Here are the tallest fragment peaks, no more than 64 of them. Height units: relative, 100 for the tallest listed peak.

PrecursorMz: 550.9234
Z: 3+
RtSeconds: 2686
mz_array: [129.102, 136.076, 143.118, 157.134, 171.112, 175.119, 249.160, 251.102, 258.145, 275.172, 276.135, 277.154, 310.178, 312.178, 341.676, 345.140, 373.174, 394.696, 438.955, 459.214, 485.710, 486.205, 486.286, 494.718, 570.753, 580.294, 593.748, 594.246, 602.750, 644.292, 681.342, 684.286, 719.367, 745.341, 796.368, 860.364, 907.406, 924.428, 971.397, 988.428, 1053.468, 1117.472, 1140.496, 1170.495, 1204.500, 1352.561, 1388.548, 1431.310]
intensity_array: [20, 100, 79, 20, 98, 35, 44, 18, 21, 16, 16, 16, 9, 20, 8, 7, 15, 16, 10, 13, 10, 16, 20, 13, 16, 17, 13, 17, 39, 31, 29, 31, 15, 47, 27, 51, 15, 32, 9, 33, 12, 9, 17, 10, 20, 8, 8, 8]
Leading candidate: VAIYSEQDTGQM[Oxidation]HR
How sure: 99%
Mass error: +1.0 ppm; Measured neutral mass: 1649.748 Da; Order taken from the database: V1-A2, G10-Q11
Fragment annotation: 136.076 is Imm-Y; 143.118 is a2; 171.112 is b2; 175.119 is y1; 249.160 is int. IY-CO; 251.102 is int. YS; 277.154 is int. IY; 312.178 is y2; 345.140 is int. SEQ; 373.174 is y6 2+; 459.214 is y3; 485.710 is y8-H2O 2+; 486.205 is y8-NH3 2+; 494.718 is y8 2+; 570.753 is y10-CH4SO 2+; 580.294 is y5-CH4SO; 593.748 is y10-H2O 2+; 594.246 is y10-NH3 2+; 602.750 is y10 2+; 644.292 is y5; 681.342 is y6-CH4SO; 684.286 is y11 2+; 745.341 is y6; 796.368 is y7-CH4SO; 860.364 is y7; 924.428 is y8-CH4SO; 971.397 is y8-NH3; 988.428 is y8; 1053.468 is y9-CH4SO; 1117.472 is y9; 1140.496 is y10-CH4SO; 1204.500 is y10

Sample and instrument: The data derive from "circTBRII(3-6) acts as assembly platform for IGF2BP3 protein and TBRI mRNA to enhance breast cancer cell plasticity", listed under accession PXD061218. organism=Homo sapiens. The sample: strain: MDA-MB-231; material: cell lysate; extract: RNA pull-down with biotinylated antisense probe, on-bead tryptic digest. The peptides come from proteins digested with trypsin. MS/MS on Orbitrap Exploris 480, fragmentation by HCD.